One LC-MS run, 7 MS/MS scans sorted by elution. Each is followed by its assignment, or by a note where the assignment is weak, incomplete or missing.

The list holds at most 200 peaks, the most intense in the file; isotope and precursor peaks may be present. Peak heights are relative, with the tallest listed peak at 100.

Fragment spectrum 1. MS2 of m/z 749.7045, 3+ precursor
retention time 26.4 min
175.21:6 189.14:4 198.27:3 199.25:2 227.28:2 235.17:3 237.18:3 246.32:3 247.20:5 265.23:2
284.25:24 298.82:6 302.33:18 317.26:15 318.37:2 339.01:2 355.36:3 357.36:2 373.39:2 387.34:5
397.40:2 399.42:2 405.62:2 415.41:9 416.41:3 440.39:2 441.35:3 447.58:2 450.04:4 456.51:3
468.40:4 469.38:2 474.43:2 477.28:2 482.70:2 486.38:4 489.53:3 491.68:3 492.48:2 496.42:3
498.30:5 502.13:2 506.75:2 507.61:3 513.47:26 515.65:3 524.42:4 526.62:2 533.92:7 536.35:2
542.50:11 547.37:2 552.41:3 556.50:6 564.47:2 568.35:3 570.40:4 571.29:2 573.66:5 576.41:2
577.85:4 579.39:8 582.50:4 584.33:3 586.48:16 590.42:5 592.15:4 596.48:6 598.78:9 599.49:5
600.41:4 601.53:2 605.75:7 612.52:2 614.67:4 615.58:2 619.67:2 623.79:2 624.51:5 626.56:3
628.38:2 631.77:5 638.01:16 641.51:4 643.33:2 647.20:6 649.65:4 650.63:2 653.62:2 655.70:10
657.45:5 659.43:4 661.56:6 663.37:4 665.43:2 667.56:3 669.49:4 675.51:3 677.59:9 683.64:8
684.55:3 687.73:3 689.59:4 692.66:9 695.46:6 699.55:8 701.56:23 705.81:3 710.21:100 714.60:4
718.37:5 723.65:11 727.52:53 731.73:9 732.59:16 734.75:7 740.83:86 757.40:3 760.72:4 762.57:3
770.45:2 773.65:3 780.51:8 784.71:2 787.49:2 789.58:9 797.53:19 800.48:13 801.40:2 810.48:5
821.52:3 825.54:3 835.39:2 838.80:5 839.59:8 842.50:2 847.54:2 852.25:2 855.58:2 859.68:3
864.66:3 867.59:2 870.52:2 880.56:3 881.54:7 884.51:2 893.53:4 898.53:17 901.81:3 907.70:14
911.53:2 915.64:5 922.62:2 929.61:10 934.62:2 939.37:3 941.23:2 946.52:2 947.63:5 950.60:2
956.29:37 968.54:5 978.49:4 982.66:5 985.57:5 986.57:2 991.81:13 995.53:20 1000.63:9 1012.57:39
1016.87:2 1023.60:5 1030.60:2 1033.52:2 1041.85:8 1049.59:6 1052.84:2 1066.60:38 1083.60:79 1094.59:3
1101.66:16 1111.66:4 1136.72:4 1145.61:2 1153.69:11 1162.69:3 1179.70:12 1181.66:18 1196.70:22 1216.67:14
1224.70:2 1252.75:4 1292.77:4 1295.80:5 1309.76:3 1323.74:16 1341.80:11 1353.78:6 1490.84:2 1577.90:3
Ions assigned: y1 +R 175.21; y3 +AA 317.26; y6 +GLV 586.48; y7 +D 701.56; y8 +V 800.48; y9 +E 929.61; y10 +A 1000.63; y11 +T 1101.66; y12 +D 1216.67; y13 +H 1353.78; y13++ 677.59; y14 +H 1490.84; y15 +S 1577.90; y15++ 789.58; y17++ +HV 907.70; y18++ +P 956.29; y19++ +A 991.81; b5 570.40; b6 +V 669.49; b8 +SH 893.53; b9 +H 1030.60; b10 +D 1145.61; y9-H2O 911.53; y11-H2O++ 542.50; y17-H2O++ 898.53; b2-H2O 247.20; b9-H2O 1012.57; a2 237.18; b5 M+1 571.29; y8 M+1 801.40
Ranked matches:
1. YTAPHVSHHDTAEVDGLVAAR at M+1 (prob. 99%)
Intensity explained: 22%
Measured neutral mass: 2246.092 Da (M+1 peak)

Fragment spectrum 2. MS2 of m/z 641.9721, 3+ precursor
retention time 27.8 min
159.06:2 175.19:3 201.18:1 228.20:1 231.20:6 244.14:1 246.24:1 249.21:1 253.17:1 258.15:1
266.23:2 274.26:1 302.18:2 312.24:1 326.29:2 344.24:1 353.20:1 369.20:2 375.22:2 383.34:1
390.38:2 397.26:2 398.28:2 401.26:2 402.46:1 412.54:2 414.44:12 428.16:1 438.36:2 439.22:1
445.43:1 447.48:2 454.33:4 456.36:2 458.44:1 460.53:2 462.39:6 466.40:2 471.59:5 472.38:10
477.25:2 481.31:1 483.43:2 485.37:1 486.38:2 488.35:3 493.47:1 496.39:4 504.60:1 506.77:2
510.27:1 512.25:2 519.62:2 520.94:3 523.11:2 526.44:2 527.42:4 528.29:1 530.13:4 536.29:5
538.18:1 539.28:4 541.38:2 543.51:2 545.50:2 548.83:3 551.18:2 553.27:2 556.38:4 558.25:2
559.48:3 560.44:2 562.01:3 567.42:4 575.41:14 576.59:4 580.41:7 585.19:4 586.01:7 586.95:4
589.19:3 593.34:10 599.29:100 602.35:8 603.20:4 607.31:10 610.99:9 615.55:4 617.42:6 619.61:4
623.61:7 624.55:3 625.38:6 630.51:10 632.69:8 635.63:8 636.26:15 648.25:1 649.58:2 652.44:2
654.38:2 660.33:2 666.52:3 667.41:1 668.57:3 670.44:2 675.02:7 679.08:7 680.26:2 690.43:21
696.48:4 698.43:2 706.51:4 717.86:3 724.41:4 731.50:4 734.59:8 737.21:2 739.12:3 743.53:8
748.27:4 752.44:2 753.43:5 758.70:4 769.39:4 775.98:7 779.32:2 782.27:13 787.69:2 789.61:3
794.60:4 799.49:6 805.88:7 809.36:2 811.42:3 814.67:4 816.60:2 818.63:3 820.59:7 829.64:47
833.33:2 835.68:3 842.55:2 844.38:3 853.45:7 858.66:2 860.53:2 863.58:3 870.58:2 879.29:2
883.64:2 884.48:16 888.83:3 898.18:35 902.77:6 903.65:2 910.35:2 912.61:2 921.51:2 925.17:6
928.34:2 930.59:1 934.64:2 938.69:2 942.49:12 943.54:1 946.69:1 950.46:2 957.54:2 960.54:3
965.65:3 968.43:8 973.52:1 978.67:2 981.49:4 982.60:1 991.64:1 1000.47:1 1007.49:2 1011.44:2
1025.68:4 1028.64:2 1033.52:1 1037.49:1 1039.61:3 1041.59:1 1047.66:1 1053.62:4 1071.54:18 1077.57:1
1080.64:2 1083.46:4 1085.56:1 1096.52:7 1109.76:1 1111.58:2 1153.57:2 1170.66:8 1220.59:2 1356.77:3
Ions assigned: y1 +R 175.19; y4 +SSL 462.39; y5 +L 575.41; y6 +D 690.43; y7++ +H 414.44; y8 +D 942.49; y9 +E 1071.54; y9++ 536.29; y10 +V 1170.66; y11 +W 1356.77; y14++ +GDE 829.64; y15++ +H 898.18; y15+++ 599.29; b2 +KH 266.23; b6 753.43; b8 +VE 981.49; b9 +D 1096.52; b9++ 548.83; y15-H2O+++ or y15-NH3+++ 593.34; imm W 159.06; y5 M+1 576.59; y8 M+1 943.54; b8 M+1 982.60
Ranked matches:
1. KHGDEWVEDHDLSSLR at M+1 (prob. 99%)
Intensity explained: 36%
Measured neutral mass: 1922.894 Da (M+1 peak)

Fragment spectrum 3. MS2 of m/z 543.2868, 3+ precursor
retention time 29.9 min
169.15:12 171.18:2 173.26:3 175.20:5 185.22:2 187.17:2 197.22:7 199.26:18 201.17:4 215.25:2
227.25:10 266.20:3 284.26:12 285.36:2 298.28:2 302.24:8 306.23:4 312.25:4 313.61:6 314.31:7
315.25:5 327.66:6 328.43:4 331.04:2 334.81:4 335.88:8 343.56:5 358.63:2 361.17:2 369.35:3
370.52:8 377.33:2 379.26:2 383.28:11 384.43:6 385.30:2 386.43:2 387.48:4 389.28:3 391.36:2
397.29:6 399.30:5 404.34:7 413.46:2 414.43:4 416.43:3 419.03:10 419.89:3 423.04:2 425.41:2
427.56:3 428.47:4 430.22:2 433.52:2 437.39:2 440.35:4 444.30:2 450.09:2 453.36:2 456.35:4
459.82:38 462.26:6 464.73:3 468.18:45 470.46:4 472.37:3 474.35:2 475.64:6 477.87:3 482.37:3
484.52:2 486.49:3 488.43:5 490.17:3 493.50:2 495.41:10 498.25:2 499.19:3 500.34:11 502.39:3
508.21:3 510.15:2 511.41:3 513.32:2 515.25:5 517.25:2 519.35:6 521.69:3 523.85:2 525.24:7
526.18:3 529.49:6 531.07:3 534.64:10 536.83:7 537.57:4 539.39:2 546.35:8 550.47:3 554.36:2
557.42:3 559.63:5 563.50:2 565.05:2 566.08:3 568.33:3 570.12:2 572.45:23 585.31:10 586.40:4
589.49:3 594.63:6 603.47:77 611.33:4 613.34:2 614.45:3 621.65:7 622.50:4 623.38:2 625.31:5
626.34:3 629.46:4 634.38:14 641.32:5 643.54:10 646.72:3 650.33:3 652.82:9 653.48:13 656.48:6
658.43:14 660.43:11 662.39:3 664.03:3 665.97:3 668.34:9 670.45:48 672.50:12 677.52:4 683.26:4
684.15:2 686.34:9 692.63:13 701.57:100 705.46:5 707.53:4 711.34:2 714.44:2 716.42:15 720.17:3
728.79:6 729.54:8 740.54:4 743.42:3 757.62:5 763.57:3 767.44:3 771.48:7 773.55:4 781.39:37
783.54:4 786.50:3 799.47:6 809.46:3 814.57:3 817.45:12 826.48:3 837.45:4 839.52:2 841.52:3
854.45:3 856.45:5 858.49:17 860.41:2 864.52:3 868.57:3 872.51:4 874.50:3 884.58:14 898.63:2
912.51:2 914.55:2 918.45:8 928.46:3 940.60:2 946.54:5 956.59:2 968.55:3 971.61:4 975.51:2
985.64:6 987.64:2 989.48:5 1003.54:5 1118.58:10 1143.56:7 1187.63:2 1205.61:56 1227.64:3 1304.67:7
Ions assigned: y1 +R 175.20; y2 +H 312.25; y3 +A 383.28; y4 +Y 546.35; y6 +LG 716.42; y7 +T 817.45; y8 +E[+57.0215] 1003.54; y9 +D 1118.58; y10 +S 1205.61; y11 +V 1304.67; y11++ 652.82; y12++ +P 701.57; y12+++ 468.18; b2 +IL 227.25; b6 625.31; b8 +E[+57.0215]T 912.51; y5-H2O 585.31; y12-H2O++ 692.63; a2 199.26; y10++ or y5 603.47; y5-H2O M+1 586.40
Ranked matches:
1. ILPVSDE[+57.0215]TLGYAHR (prob. 65%)
2. ILPVSD[+57.0215]ETLGYAHR (prob. 10%)
Measured neutral mass: 1626.839 Da

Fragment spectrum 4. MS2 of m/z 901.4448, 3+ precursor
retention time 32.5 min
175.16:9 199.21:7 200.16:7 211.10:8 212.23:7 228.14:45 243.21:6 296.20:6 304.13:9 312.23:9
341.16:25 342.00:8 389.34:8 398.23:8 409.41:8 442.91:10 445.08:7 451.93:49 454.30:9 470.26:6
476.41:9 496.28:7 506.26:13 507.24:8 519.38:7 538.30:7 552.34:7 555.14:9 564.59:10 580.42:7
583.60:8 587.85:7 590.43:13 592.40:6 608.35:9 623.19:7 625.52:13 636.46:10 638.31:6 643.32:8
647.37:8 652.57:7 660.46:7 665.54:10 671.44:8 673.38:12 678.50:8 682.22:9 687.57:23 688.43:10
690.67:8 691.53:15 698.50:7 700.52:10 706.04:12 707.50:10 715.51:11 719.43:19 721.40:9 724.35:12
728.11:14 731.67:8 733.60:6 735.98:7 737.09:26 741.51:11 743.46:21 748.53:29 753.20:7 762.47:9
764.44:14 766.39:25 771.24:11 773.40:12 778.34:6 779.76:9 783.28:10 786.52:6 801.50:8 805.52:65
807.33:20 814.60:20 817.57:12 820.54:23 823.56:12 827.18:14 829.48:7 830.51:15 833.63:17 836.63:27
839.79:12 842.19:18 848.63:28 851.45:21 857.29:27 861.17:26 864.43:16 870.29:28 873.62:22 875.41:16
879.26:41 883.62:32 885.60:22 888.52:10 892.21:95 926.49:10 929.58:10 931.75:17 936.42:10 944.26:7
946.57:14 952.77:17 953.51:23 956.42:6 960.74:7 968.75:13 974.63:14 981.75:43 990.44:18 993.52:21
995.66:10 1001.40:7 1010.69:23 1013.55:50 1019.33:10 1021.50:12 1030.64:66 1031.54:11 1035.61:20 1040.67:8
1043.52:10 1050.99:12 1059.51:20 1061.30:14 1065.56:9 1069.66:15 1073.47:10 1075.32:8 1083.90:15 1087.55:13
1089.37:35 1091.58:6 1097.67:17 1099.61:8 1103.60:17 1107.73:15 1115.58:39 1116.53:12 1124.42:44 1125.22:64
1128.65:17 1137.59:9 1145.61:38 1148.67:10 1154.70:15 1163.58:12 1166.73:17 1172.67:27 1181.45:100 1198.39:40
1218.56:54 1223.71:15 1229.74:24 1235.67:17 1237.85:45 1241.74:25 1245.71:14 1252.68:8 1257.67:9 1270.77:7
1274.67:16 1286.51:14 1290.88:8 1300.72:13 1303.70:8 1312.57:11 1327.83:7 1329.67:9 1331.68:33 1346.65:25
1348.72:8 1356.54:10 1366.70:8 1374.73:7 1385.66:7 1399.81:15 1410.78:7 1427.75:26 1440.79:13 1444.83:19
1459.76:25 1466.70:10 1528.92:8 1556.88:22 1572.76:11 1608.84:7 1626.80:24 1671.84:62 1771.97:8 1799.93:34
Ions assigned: y1 +R 175.16; y3 +LT 389.34; y4 +S 476.41; y5 +N 590.43; y6 +T 691.53; y7 +G 748.53; y8 +G 805.52; y9++ +P 451.93; y10 +Q 1030.64; y11 +D 1145.61; y12 +E 1274.67; y21++ 1124.42; y22++ +I 1181.45; y23++ +I 1237.85; b2 +LN 228.14; b4 +II 454.30; b10 1097.67; b11 +G 1154.70; b12 +S 1241.74; b13 +W 1427.75; b14 +E 1556.88; b15 +D 1671.84; b15++ 836.63; b16 +Q 1799.93; y6-H2O 673.38; y10-NH3 1013.55; y21-H2O++ 1115.58; b2-NH3 211.10; b12-H2O 1223.71; b13-NH3 1410.78; a2 200.16; a10 1069.66; y19++ or b9 1010.69; y10 M+1 1031.54
Ranked matches:
1. LNIIEVDRGSGSWEDQPGGTNSLTR at M+1 (prob. 99%)
Intensity explained: 29%
Measured neutral mass: 2701.313 Da (M+1 peak)

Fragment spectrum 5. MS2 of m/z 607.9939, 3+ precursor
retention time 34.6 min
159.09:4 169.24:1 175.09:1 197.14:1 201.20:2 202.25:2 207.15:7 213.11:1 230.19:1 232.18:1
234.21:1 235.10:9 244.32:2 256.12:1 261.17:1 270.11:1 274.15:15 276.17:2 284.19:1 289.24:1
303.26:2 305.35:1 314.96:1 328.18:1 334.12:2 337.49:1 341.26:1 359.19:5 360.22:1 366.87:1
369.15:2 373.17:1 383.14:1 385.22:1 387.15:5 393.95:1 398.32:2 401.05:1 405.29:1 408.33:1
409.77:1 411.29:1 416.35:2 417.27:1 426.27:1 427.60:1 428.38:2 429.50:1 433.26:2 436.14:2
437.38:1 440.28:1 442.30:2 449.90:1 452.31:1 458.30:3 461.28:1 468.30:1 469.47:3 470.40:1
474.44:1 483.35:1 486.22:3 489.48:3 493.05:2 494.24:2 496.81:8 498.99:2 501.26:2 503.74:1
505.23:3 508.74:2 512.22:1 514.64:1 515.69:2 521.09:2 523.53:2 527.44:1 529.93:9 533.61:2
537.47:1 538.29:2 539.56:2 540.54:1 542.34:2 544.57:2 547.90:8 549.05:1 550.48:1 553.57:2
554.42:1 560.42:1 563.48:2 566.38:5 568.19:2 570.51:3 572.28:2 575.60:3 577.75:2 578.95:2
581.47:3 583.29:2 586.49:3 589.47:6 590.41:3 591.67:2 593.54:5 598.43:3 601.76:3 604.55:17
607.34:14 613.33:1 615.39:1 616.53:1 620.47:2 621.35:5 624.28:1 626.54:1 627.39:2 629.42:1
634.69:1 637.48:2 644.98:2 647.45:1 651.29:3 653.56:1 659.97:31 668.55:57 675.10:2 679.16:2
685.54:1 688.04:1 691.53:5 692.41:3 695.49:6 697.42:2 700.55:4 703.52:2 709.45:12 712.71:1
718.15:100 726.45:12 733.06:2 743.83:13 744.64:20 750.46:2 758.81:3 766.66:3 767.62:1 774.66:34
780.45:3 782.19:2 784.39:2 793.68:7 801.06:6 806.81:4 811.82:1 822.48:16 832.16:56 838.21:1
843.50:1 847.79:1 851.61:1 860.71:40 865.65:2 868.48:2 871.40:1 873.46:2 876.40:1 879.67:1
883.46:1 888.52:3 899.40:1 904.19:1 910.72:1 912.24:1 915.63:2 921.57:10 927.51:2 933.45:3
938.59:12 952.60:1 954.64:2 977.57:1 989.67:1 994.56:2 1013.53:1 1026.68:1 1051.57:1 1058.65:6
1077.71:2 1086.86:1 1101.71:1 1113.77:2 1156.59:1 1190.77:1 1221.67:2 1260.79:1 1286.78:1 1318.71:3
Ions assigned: y6 726.45; y8 +PD 938.59; y9++ +R 547.90; y10++ +L 604.55; y11++ +Q 668.55; y12++ +V 718.15; y13++ +I 774.66; y14++ +D 832.16; y15++ +G 860.71; b2 +TG 159.09; b3 +D 274.15; b4 +I 387.15; b5 +V 486.22; b14++ 750.46; y8-NH3 921.57
Ranked matches:
1. TGDIVQLRPDGYIAFR at M+1 (prob. 99%)
Intensity explained: 45%
Measured neutral mass: 1820.960 Da (M+1 peak)

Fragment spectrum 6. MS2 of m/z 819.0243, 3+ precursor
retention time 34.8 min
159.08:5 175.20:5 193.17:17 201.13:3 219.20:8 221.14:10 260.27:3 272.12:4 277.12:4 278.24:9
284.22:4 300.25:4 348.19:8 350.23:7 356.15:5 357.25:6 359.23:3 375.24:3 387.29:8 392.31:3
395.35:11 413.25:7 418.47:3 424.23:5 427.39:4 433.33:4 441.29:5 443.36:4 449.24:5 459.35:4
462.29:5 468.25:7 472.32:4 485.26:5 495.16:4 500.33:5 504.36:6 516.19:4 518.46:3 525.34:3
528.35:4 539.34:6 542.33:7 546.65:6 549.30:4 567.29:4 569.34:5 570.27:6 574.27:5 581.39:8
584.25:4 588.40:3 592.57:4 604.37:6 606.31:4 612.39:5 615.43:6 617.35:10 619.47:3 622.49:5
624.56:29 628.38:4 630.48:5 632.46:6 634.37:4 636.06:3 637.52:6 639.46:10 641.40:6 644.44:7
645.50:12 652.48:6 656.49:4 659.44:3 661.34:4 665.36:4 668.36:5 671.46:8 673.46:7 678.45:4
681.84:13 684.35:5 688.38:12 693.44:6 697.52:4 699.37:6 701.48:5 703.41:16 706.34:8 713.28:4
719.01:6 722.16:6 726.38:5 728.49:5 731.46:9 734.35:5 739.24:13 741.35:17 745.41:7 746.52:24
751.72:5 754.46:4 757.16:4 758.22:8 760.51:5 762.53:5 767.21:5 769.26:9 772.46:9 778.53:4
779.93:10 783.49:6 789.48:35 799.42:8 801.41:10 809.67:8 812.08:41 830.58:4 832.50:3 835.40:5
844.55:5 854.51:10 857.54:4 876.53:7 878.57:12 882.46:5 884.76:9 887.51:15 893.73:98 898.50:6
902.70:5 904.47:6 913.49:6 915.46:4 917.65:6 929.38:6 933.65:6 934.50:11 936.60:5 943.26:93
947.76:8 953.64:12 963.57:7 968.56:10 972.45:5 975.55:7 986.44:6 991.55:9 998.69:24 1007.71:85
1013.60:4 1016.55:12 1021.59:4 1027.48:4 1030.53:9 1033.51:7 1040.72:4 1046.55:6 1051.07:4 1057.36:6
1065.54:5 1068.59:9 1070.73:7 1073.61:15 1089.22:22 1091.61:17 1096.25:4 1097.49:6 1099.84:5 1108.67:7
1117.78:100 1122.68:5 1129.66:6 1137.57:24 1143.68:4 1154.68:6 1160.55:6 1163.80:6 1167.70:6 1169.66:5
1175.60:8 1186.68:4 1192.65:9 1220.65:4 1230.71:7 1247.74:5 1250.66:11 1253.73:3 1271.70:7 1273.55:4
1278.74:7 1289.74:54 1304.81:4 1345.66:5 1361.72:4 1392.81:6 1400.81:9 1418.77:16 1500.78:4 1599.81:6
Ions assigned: y1 +R 175.20; y3 +MR 462.29; y5 +PE 688.38; y6 +T 789.48; y6++ 395.35; y7 +D 904.47; y8 +E 1033.51; y10++ +TI 624.56; y11++ +D 681.84; y12++ +E 746.52; y13++ +M 812.08; y14++ +Y 893.73; y15++ +V 943.26; y16++ +E 1007.71; y17++ +Y 1089.22; y18++ +G 1117.78; b2 +GY 221.14; b3 +G 278.24; b4 +Y 441.29; b5 +E 570.27; b7 +VY 832.50; y6-NH3 772.46; y16-H2O++ 998.69; a2 193.17
Ranked matches:
1. GYGYEVYMEDTIEDTPEMRR at M+1 (prob. 99%)
Intensity explained: 37%
Measured neutral mass: 2454.051 Da (M+1 peak)

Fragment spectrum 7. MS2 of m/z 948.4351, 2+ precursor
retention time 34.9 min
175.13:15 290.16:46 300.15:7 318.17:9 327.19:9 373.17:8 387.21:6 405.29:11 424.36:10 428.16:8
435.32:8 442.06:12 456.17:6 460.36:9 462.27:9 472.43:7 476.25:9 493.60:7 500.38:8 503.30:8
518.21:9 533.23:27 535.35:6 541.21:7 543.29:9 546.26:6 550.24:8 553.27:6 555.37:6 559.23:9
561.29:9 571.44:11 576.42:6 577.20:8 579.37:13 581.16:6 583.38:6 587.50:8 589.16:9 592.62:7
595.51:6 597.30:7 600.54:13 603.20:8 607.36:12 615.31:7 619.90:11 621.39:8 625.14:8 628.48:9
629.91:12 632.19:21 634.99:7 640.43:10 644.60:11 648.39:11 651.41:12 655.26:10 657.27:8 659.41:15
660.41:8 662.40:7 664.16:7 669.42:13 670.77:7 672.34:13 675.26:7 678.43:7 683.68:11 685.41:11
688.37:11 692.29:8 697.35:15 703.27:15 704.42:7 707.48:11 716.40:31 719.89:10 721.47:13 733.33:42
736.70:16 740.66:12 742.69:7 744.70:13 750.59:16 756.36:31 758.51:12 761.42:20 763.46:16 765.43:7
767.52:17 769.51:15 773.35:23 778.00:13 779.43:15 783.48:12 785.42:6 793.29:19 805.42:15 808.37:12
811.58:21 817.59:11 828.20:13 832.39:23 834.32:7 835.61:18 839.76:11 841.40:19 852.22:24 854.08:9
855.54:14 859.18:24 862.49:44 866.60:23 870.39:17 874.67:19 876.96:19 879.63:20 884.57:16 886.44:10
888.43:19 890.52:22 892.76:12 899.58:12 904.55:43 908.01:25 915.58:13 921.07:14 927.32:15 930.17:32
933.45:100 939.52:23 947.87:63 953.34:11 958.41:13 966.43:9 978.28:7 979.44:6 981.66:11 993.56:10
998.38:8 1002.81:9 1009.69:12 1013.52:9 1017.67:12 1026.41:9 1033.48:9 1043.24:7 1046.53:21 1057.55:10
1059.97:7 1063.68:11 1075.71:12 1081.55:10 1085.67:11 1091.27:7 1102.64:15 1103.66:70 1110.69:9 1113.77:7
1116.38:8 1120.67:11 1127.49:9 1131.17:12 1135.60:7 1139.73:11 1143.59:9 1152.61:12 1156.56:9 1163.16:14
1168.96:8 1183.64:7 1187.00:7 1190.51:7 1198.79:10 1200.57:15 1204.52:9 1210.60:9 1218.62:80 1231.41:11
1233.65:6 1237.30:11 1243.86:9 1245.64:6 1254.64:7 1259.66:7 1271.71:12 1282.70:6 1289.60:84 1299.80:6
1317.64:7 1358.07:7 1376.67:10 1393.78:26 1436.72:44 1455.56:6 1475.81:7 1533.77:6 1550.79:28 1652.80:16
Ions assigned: y1 +R 175.13; y2 +D 290.16; y3 +N[+0.9840] 405.29; y4 +G 462.27; y5 +A 533.23; y6 +V 632.19; y7 +T 733.33; y8 +E 862.49; y9 +A 933.45; y10 +I 1046.53; y11 +G 1103.66; y12 +D 1218.62; y13 +A 1289.60; y14 +F 1436.72; y16 +TD 1652.80; b5 460.36; b6 +F 607.36; b7 +A 678.43; b8 +D 793.29; y3-H2O 387.21; y6-NH3 615.31; y12-H2O 1200.57; y15-H2O 1533.77; b4-H2O 327.19; b9-H2O 832.39; a8 765.43; a12 1135.60; p-H2O++ 939.52
Ranked matches:
1. AATTDFADGIAETVAGN[+0.9840]DR (prob. 99%)
Intensity explained: 28%
Measured neutral mass: 1894.856 Da

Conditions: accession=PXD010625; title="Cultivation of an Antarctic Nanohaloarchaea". Sample details: run type: fraction series; organism: Candidatus Nanohaloarchaeum antarcticus with Halorubrum lacusprofundi (enrichment co-culture); material: cells (whole cell protein extract); extract: SDS-PAGE gel slice, in-gel trypsin digest; fraction: gel slice 95-175 kDa. The protease used was trypsin. The instrument used was Orbitrap Fusion Lumos. Fragments were measured at unit resolution, so match them within 0.5 m/z.